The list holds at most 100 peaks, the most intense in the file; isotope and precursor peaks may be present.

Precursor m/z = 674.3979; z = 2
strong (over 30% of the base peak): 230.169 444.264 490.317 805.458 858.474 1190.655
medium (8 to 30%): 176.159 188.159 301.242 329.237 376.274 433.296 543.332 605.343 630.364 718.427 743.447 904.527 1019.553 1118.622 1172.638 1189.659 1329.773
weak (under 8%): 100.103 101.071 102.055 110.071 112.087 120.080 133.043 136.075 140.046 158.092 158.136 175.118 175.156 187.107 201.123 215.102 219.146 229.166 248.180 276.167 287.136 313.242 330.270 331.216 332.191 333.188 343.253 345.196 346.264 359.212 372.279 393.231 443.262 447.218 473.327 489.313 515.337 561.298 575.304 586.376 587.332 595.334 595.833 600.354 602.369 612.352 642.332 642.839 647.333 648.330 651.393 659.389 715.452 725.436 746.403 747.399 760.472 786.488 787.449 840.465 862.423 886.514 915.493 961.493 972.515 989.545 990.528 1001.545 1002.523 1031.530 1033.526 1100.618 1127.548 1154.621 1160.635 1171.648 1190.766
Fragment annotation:
187.107 int. VS
201.123 int. SL
215.102 int. DV
230.169 whole tag
301.242 a1
329.237 b1
376.274 y1
433.296 y2
444.264 b2
490.317 y3
515.337 a3
543.332 b3
587.332 y4-H2O
602.369 a4
605.343 y4
612.352 b4-H2O
630.364 b4
715.452 a5
718.427 y5
725.436 b5-H2O
743.447 b5
787.449 y6-H2O
805.458 y6
840.465 b6-H2O
858.474 b6
886.514 y7-H2O
904.527 y7
915.493 b7
972.515 b8
1001.545 y8-H2O
1002.523 y8-NH3
1019.553 y8
Putative IDs: {"(tmt)-VDVSLDGGK(tmt)": "99%"}
Modifications: a TMT 6/10/11-plex tag on the N-terminus and a TMT 6/10/11-plex tag on K9
Chemical formula: C53[13C]8H104N12[15N]2O19
Backbone bonds with an ion: 8 of 8
Precursor neutral mass: 1346.781 Da
Order taken from the database: none

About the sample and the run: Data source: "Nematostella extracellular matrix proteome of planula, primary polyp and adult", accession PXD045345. The sample comes from Nematostella vectensis. The sample: material: decellularized mesoglea (extracellular matrix). The proteins were cleaved with trypsin. Analysis was carried out on Q Exactive.